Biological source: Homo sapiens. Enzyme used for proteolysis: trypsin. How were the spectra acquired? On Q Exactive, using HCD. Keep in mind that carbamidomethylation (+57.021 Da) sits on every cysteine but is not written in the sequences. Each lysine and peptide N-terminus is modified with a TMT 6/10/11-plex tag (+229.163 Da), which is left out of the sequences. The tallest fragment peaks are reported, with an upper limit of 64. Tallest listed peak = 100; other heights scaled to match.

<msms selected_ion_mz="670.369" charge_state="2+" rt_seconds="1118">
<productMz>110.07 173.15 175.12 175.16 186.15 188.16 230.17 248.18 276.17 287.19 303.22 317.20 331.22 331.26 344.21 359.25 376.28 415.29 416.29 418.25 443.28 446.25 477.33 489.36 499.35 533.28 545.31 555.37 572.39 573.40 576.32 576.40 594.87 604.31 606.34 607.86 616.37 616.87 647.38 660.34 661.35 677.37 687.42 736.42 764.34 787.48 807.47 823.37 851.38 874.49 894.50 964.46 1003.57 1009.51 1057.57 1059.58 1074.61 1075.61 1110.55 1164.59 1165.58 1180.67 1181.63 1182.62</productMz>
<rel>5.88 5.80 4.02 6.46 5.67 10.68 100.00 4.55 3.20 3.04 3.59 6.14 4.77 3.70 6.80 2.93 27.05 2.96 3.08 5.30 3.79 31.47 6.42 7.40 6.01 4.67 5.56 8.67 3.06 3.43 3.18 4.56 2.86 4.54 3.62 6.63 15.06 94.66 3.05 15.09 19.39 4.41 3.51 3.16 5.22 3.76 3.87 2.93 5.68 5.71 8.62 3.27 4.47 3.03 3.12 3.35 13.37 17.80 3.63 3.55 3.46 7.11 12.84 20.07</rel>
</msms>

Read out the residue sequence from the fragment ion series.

A neutral mass of 1338.723 Da follows from the precursor at m/z 670.369 with charge 2+.

y ladder as read from the C-terminus, with water plus a proton (19.018) as the base:
y1 376.28: +357.26 = K(+229.16)
y2 489.36: +113.08 = L/I
y3 576.40: +87.04 = S
y4 736.42: +160.02 = C(+57.02)
y5 807.47: +71.05 = A
y6 894.50: +87.03 = S
End of the y ladder to MH+: 445.23 = a gap that may be D + T, or E + S, after taking off the terminal +229.16 (this step gives no order)

b ladder (N-terminus first), start = proton (1.007):
b1 331.22: +330.21 = T with the terminal +229.16
b2 446.25: +115.03 = D
b3 533.28: +87.03 = S
b4 604.31: +71.03 = A
b5 764.34: +160.03 = C(+57.02)
b6 851.38: +87.04 = S
b7 964.46: +113.08 = L/I
(MH+ - H2O) less the final b ion: 357.26 = K(+229.16)

Match: TDSACSLK, calculated mass 1338.722 Da. The ladders do not distinguish L from I.

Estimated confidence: near certain
Assigned peaks: 230.17 cleaved tag | 446.25 b2+ | 376.28 y1+ | 894.50 y6+ | 489.36 y2+ | 851.38 b6+ | 418.25 a2+ | 764.34 b5+ | 331.22 b1+ | 533.28 b3+ | 576.40 y3+ | 604.31 b4+ | 807.47 y5+ | 303.22 a1+ | 964.46 b7+ | 576.32 a4+ | 736.42 y4+ | 1009.51 y7+ | 359.25 y1-NH3+